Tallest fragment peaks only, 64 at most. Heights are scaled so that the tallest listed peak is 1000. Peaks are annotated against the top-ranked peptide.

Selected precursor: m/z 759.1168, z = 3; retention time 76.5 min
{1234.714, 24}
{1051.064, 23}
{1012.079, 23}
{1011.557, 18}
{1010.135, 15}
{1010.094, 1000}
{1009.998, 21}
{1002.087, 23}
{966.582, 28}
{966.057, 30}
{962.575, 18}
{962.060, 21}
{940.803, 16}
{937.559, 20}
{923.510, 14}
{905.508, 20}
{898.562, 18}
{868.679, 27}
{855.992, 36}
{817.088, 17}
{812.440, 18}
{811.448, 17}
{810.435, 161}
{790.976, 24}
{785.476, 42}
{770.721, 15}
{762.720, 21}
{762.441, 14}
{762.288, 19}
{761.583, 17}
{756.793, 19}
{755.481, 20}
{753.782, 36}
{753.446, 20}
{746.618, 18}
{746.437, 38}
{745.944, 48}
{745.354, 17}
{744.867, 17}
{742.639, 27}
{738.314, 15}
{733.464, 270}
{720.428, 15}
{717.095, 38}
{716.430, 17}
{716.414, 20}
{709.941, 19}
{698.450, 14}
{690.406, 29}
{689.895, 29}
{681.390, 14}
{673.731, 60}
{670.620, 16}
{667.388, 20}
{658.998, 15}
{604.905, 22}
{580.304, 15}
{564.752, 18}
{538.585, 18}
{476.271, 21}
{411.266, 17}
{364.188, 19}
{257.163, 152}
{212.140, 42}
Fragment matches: 1010.094 (y18 2+), 733.464 (y13 2+), 810.435 (b7), 257.163 (b2), 673.731 (y18 3+), 745.944 (b13 2+), 785.476 (y7), 753.782 (parent-NH3 3+ isotope), 790.976 (y14 2+), 476.271 (y4), 905.508 (b8-H2O), 753.446 (parent-NH3 3+), 898.562 (y8), 716.430 (y19 3+), 923.510 (b8)
Peptide call: [Carbamidomethyl]-AKPVLEDLRQGLLPVLESLK
Estimated probability: 30%
Competing matches: AK[Carbamidomethyl]PVLEDLRQGLLPVLESLK [5%]
The site of the modification is ambiguous.
Measured neutral mass: 2274.329 Da

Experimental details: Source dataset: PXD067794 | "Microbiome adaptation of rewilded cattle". The biological source of the sample is Bos taurus. Sample details: material: feces; setting: rewilded free-ranging herd, forest and coastal foraging; extract: microbial cell protein, in-gel tryptic digest. Cleaved with trypsin. Acquisition instrument: timsTOF Pro.